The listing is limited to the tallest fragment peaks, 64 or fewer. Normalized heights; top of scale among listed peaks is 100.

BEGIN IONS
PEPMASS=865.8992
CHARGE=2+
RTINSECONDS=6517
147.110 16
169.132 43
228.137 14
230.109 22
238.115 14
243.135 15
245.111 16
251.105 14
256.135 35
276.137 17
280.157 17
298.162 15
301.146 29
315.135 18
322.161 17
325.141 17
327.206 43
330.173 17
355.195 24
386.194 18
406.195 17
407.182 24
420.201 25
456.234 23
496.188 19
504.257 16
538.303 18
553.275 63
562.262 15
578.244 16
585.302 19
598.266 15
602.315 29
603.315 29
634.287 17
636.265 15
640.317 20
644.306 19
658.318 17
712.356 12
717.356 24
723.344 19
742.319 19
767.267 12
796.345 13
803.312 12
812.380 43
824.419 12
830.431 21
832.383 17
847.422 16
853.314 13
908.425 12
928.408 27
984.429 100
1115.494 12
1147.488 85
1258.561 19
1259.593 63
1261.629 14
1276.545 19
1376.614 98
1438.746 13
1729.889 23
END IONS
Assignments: y1 +K (147.110) | y5 (553.275) | y7 +MQ (812.380) | y9 +GD (984.429) | y10 +Y (1147.488) | y12 +TQ (1376.614) | b4 (355.195) | b3-H2O (238.115) | a3 (228.137)
Proposed sequence: TGPVTQYGDMQFMGAK - 0.90
Mods: none; Elemental formula: C75H115N19O24S2; Backbone bonds with an ion: 6 of 15; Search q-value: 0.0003; Precursor neutral mass: 1729.784 Da; Stretches of unproven order: T1-V4, T5-Q6, G8-D9, M10-Q11, F12-A15

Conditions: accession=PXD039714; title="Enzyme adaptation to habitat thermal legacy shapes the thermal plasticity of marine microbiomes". Native proteomes of marine sediment microbial communities from sites along a latitudinal temperature gradient were analysed by shotgun proteomics. The study asks whether enzyme thermal adaptation to habitat temperature (mean annual temperature and variability) explains microbiome thermal plasticity. Recorded for this sample: organism: marine sediment microbial community; material: marine sediment proteome. The digest was prepared with trypsin. Recorded on TripleTOF 5600.